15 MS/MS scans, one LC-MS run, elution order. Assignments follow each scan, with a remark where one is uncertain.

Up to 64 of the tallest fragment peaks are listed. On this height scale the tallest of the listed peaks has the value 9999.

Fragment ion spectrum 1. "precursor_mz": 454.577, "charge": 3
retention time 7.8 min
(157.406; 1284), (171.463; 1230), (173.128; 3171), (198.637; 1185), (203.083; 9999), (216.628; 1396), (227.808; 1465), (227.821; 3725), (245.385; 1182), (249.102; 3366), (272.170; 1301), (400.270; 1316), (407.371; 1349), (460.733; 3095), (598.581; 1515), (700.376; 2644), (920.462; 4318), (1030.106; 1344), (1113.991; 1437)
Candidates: {"IQTVGYGQDKPR": "90%"}
Order not fixed by the main ion series: I1-V4, G5-Y6, G7-D9, P11-R12
Fragment ions: y8+ = 920.462 | y8++ = 460.733 | y6+ = 700.376 | y3+ = 400.270 | y2+ = 272.170

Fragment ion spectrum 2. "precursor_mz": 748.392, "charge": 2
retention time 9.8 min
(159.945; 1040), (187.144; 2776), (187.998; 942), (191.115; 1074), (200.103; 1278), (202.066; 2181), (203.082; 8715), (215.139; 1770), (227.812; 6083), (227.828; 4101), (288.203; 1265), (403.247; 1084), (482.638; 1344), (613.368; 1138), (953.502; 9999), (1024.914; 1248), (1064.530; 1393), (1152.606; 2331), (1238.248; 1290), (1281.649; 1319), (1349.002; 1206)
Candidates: {"TIEAQPNEPVELR": "90%"}
Order not fixed by the main ion series: T1-I2, A4-Q5, P6-E8, P9-E11, L12-R13
Fragment ions: y8+ = 953.502 | a2+ = 187.144 | y10+ = 1152.606 | b2+ = 215.139 | y9-NH3+ = 1064.530 | y11+ = 1281.649 | int(AQ) = 200.103 | y2+ = 288.203 | y5+ = 613.368

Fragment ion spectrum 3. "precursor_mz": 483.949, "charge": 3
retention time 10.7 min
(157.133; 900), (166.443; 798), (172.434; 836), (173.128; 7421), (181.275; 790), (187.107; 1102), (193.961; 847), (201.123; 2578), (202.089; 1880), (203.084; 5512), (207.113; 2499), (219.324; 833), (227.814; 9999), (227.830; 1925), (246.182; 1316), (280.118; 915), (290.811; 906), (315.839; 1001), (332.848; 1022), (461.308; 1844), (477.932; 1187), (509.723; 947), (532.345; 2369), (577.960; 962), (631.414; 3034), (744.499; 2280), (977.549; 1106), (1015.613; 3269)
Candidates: {"YATVGDVIVASVKK": "90%"}
Species: Campylobacter jejuni; Order not fixed by the main ion series: Y1-V4, G5-V7, S11-K14
Fragment ions: y10+ = 1015.613 | y6+ = 631.414 | a2+ = 207.113 | y5+ = 532.345 | y7+ = 744.499 | y4+ = 461.308

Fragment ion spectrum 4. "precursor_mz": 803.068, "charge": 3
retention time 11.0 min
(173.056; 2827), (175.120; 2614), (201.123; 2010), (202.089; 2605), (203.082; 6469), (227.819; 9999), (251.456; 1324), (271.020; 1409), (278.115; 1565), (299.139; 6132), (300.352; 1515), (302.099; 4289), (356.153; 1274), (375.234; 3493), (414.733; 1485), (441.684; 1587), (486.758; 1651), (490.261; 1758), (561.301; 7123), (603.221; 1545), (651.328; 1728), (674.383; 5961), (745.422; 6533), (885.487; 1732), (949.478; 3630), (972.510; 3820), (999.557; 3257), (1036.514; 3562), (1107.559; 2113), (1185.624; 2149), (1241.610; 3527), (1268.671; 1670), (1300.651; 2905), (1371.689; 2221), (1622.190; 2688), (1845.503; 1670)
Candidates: {"LSSGLRINSAADDASGM(ox)AIADSLR": "99%"}
Order not fixed by the main ion series: L1-S2, S3-A10, A11-D12, G16-M17, S22-L23
Fragment ions: y5+ = 561.301 | y7+ = 745.422 | y6+ = 674.383 | int(ADD) = 302.099 | y10-CH4SO+ = 972.510 | y9+ = 949.478 | y10+ = 1036.514 | y3+ = 375.234 | b10+ = 999.557 | b13+ = 1300.651 | y1+ = 175.120 | b14+ = 1371.689 | b12+ = 1185.624 | y11+ = 1107.559 | b2+ = 201.123 | y4+ = 490.261

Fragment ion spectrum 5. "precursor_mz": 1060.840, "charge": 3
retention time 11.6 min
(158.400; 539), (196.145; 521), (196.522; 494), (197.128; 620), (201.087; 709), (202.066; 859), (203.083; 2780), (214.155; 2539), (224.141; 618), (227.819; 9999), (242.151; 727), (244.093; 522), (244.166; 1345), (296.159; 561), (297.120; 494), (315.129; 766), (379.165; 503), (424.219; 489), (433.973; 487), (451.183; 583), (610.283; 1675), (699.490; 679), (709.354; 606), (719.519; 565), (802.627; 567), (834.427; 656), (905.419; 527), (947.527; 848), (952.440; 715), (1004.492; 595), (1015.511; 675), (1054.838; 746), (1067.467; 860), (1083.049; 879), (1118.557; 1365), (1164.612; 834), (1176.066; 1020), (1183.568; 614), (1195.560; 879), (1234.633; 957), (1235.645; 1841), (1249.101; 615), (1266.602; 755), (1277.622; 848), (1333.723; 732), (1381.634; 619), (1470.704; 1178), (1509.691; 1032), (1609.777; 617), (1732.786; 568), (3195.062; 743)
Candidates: {"QIAENAGFDAGVVVNSVENAKDENTGFDAAK": "90%"}
Species: Campylobacter jejuni; Order not fixed by the main ion series: Q1-I2, A3-A6, F8-V12, N15-V17, E18-N19, E23-N24, T25-K31
Fragment ions: a2+ = 214.155 | b6-NH3+ = 610.283 | y14+ = 1509.691 | y11+ = 1195.560 | y10+ = 1067.467 | y25++ = 1277.622 | int(AEN) = 315.129 | y12+ = 1266.602 | precursor-H2O+++ = 1054.838 | b2+ = 242.151 | y9+ = 952.440 | b2-H2O+ = 224.141 | y24++ = 1249.101 | y7+ = 709.354 | y19++ = 1004.492 | b3-NH3+ = 296.159 | y17++ = 905.419 | int(DAG) = 244.093 | int(AEN-H2O) = 297.120 | b4-H2O+ = 424.219

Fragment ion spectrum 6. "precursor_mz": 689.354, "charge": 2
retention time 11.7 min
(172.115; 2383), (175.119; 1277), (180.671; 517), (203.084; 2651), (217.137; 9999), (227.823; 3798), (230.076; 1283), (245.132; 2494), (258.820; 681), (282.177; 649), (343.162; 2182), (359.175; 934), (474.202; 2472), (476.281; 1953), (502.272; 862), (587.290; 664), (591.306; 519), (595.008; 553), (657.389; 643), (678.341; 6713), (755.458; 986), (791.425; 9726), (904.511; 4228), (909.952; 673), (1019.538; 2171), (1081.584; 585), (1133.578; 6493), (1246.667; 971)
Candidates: {"MINDIISDSLTR": "99%"}
Species: Campylobacter jejuni; Order not fixed by the main ion series: S9-T11
Fragment ions: a2+ = 217.137 | y7+ = 791.425 | y6+ = 678.341 | y10+ = 1133.578 | y8+ = 904.511 | b2+ = 245.132 | b4+ = 474.202 | int(IND) = 343.162 | y9+ = 1019.538 | y4+ = 476.281 | int(ND) = 230.076 | y1+ = 175.119 | y11+ = 1246.667 | b3+ = 359.175 | b5+ = 587.290 | y5+ = 591.306

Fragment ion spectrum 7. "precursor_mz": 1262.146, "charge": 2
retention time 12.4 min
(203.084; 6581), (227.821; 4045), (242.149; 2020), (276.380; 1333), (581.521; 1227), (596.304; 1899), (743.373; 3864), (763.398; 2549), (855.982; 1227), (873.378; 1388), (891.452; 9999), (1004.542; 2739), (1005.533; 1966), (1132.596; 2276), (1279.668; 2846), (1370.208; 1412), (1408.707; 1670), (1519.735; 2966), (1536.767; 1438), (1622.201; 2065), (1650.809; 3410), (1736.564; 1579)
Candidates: {"QLLSGNFINQEFQIGASSNQTVK": "90%"}
Order not fixed by the main ion series: Q1-L2, L3-I8, G15-A16, S17-K23
Fragment ions: y9+ = 891.452 | b7-NH3+ = 743.373 | y15+ = 1650.809 | b13+ = 1519.735 | y12+ = 1279.668 | y10+ = 1004.542 | y7+ = 763.398 | y11+ = 1132.596 | b2+ = 242.149 | b6-NH3+ = 596.304 | y13+ = 1408.707 | y14+ = 1536.767

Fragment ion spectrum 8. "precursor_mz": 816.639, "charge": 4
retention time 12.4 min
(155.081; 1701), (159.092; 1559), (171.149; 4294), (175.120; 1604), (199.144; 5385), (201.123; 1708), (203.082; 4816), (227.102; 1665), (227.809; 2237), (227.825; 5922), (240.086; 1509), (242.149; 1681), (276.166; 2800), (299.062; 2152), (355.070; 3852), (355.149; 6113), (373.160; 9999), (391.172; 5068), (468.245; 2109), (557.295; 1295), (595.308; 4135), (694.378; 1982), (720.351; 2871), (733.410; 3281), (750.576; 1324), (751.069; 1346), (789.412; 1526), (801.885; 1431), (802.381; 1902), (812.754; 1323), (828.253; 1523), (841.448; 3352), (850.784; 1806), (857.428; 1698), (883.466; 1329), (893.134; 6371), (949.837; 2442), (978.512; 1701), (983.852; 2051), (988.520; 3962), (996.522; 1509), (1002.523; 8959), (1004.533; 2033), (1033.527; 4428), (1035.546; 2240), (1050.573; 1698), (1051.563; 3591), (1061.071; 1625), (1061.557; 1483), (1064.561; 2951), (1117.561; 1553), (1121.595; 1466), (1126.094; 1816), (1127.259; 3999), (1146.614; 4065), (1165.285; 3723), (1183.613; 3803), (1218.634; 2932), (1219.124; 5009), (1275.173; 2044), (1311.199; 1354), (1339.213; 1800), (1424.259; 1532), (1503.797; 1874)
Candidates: {"AMEHLKNSGIADTAYFGPENEFFVFDSVK": "90%"}
Species: Campylobacter jejuni; Order not fixed by the main ion series: A1-M2, E3-A14, F16-N20, F25-K29
Fragment ions: b2+ = 203.082 | y5+ = 595.308 | y8+ = 988.520 | y7+ = 841.448 | b14++ = 720.351 | y6+ = 694.378 | b15++ isotope = 802.381 | y9+ = 1117.561 | b15++ = 801.885

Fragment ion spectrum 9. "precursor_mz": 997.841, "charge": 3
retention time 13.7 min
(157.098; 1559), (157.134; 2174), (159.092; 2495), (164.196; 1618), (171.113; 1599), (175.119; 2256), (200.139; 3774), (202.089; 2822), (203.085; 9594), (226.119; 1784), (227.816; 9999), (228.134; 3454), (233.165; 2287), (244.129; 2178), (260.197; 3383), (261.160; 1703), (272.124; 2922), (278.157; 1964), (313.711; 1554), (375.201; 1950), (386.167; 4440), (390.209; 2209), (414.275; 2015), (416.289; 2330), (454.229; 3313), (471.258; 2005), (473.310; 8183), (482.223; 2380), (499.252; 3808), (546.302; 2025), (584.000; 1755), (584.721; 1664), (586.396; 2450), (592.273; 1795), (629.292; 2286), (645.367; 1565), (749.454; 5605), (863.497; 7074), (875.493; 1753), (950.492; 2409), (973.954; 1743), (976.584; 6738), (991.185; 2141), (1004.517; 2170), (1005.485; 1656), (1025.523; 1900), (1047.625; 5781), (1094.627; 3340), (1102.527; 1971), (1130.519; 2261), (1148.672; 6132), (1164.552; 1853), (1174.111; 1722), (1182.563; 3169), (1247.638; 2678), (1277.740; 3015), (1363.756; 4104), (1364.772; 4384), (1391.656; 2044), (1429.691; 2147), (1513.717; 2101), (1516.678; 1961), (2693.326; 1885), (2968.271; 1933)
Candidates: {"DGVNLFYDKEGYGGLSQTAINYIGGVLK": "90%"}
Species: Campylobacter jejuni; Order not fixed by the main ion series: D1-V3, F6-L15, S16-Q17, G25-V26, L27-K28
Fragment ions: y5+ = 473.310 | y8+ = 863.497 | y9+ = 976.584 | y11+ = 1148.672 | y10+ = 1047.625 | y7+ = 749.454 | b4+ = 386.167 | y13+ = 1363.756 | b5+ = 499.252 | int(GGL) = 228.134 | y2+ = 260.197 | b3+ = 272.124 | y6+ = 586.396 | b5-NH3+ = 482.223 | y4+ = 416.289 | b6-NH3+ = 629.292 | a3+ = 244.129 | a5+ = 471.258 | int(NLF) = 375.201

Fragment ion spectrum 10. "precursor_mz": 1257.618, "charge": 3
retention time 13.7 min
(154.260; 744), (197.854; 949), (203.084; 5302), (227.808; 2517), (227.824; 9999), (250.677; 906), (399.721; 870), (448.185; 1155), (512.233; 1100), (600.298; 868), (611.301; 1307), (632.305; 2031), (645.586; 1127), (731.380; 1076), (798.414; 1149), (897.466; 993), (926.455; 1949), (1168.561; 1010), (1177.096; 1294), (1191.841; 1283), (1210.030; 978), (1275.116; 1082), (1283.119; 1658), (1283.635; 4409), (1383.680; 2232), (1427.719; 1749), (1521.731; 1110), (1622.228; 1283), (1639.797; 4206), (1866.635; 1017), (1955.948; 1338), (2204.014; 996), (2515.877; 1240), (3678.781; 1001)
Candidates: {"DAGGFLAVYIAQPDGELVVTDPDSDEKGLNFGIYGK": "60%", "something unlisted": "40%"}
Fragment ions: y15+ = 1639.797 | b7+ = 632.305 | y13+ = 1427.719 | y24++ = 1283.119 | int(PDGELV) = 611.301 | y22++ = 1177.096 | b5+ = 448.185 | y7+ = 798.414 | int(PDGEL) = 512.233 | b8+ = 731.380 | y22-NH3++ = 1168.561

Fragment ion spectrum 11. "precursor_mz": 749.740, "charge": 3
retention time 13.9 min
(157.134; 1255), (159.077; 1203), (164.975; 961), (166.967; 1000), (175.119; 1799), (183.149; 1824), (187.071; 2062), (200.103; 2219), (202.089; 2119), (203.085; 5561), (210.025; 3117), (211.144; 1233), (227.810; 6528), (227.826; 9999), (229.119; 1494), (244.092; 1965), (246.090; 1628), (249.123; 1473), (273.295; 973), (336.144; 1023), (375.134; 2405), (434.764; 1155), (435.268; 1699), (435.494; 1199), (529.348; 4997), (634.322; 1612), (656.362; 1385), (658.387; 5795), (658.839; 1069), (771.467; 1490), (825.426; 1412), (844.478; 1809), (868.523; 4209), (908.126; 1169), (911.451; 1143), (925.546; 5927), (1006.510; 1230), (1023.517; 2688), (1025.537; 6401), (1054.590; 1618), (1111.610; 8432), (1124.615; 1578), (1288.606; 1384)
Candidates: {"EFGEKYGVLIGEGPLEGLLAR": "90%"}
Order not fixed by the main ion series: E1-L9, G17-A20
Fragment ions: y11+ = 1111.610 | y9+ = 925.546 | y6+ = 658.387 | y5+ = 529.348 | y8+ = 868.523 | b9+ = 1023.517 | int(GEG) = 244.092 | y1+ = 175.119 | y10+ = 1054.590 | y7+ = 771.467 | a2+ = 249.123 | y8++ = 434.764

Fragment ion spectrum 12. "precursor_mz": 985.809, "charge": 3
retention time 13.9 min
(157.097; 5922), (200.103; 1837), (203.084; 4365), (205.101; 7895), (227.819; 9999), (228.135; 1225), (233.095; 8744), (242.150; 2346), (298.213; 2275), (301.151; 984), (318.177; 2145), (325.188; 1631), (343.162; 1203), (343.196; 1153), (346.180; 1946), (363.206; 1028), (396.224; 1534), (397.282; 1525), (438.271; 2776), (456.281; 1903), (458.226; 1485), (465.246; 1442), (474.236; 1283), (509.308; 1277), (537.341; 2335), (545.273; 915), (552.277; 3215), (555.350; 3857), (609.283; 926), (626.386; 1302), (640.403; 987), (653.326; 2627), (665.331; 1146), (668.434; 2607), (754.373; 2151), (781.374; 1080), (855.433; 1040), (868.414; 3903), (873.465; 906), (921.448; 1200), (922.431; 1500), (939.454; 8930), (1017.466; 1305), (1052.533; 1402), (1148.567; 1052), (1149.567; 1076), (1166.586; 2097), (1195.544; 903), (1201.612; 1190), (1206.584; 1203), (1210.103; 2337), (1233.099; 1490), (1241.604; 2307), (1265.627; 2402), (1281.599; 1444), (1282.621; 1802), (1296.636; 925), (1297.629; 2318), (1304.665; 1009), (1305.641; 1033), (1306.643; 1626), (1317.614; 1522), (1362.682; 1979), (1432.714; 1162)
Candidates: {"TMLQADINRLM(ox)EELDNIANTTSFNGK": "99%"}
Order not fixed by the main ion series: T1-M2, I7-E12, N24-K26
Fragment ions: y9+ = 939.454 | b2+ = 233.095 | a2+ = 205.101 | y8+ = 868.414 | y5+ = 552.277 | y6+ = 653.326 | int(LQ) = 242.150 | y22++ = 1241.604 | y7+ = 754.373 | y3+ = 318.177 | y11+ = 1166.586 | b3+ = 346.180 | int(QA) = 200.103 | y9-NH3+ = 922.431 | y22-NH3++ = 1233.099 | y12+ = 1281.599 | y4+ = 465.246 | y10+ = 1052.533 | b4+ = 474.236 | int(IN) = 228.135 | int(DIN) = 343.162 | y9-H2O+ = 921.448 | b12+ = 1432.714 | b13++ = 781.374 | y11-NH3+ = 1149.567 | y20++ = 1148.567 | y23++ = 1305.641 | y3-NH3+ = 301.151 | y23-H2O++ = 1296.636 | b5+ = 545.273

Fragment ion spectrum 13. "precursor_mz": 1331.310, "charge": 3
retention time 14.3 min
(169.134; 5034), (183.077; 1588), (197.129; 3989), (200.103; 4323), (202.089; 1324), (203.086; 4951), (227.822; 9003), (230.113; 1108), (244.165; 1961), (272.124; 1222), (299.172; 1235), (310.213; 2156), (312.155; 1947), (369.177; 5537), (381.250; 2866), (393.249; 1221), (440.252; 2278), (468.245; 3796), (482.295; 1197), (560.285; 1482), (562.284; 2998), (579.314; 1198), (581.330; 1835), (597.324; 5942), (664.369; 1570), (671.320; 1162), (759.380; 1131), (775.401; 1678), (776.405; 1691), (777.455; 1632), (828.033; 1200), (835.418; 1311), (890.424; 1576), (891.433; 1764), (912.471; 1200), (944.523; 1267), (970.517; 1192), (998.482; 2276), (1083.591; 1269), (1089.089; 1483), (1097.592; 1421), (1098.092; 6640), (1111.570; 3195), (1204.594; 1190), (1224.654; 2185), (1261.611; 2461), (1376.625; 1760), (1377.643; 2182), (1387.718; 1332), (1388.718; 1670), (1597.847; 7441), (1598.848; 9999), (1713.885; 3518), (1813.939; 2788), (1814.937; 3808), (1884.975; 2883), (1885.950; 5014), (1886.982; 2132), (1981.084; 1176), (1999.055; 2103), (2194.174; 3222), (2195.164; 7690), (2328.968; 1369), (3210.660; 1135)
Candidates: {"AQVNFGAAIADNFKAFIQFDYNAVDGGTGVDNVTNAEK": "90%"}
Order not fixed by the main ion series: A1-Q2, N4-F5, G6-A8, I9-V24, G27-V30, N32-V33, T34-K38
Fragment ions: b2+ = 200.103 | y5+ = 562.284 | y13+ = 1261.611 | y8+ isotope = 891.433 | y14+ = 1376.625 | y7+ isotope = 776.405 | y7+ = 775.401 | b2-NH3+ = 183.077 | y8+ = 890.424 | b5+ = 560.285 | b3+ = 299.172 | y12+ = 1204.594 | b7-NH3+ = 671.320 | b8+ = 759.380

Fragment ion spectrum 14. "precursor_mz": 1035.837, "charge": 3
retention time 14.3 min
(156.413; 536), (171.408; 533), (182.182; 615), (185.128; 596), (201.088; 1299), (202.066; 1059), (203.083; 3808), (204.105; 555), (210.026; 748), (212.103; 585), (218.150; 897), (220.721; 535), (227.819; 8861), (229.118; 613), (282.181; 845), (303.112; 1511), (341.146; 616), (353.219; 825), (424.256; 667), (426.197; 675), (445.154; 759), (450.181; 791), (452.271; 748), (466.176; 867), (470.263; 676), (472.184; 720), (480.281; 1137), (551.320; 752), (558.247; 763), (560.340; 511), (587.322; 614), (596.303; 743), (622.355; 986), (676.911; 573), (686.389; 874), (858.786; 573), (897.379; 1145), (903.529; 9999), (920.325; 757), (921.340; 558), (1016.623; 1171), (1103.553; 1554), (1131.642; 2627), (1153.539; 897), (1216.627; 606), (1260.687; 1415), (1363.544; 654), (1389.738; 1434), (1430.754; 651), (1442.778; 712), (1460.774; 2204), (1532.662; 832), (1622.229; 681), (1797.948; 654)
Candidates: {"GMNFPGGEM(ox)PAAADLGIAEEDIPAIAAYVAK": "85%", "something unlisted": "15%"}
Order not fixed by the main ion series: G1-N3, P5-G16, P23-I25, Y28-V29, A30-K31
Fragment ions: y9+ = 903.529 | y11+ = 1131.642 | y14+ = 1460.774 | b3+ = 303.112 | y13+ = 1389.738 | y12+ = 1260.687 | int(AE) = 201.088 | y10+ = 1016.623 | y4+ = 480.281 | y6+ = 622.355 | y2+ = 218.150 | int(IPA) = 282.181 | b16+ = 1532.662 | int(PAIA) = 353.219 | b4+ = 450.181 | int(AEED) = 445.154 | b9-NH3+ = 920.325 | y5+ = 551.320 | y9++ = 452.271 | int(PAAAD) = 426.197 | int(PAIAA) = 424.256 | int(PGGE) = 341.146 | int(PAIAAY) = 587.322 | int(DL) = 229.118 | int(IA) = 185.128 | int(PGG) = 212.103

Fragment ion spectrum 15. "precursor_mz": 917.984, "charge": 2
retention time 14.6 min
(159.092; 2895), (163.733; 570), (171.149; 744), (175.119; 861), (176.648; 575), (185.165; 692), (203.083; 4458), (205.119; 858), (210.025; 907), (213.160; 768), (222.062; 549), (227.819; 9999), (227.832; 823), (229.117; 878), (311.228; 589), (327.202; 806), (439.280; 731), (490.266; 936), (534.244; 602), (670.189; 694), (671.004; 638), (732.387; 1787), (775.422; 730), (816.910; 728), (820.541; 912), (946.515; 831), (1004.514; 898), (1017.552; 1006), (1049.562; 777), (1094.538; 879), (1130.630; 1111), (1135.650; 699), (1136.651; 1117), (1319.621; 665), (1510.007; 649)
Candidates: {"VLNYIEQSGVLWEVVS": "90%"}
Species: Campylobacter jejuni; Order not fixed by the main ion series: V1-L2, I5-E6, Q7-G9, V10-V14, V15-S16
Fragment ions: imm. W = 159.092 | b6+ = 732.387 | b4+ = 490.266 | b9+ = 1004.514 | y2+ = 205.119 | b3+ = 327.202 | b2+ = 213.160 | a2+ = 185.165

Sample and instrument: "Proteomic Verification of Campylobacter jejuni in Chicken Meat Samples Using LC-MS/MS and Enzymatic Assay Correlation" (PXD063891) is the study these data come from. Species sampled: Campylobacter jejuni. Sample details: material: bacterial colonies isolated from retail chicken meat; medium: selective agar, microaerobic, 37 °C; extract: whole-cell lysate, in-gel trypsin digest. Proteolytic enzyme: trypsin. Instrument of acquisition: Orbitrap Exploris 240.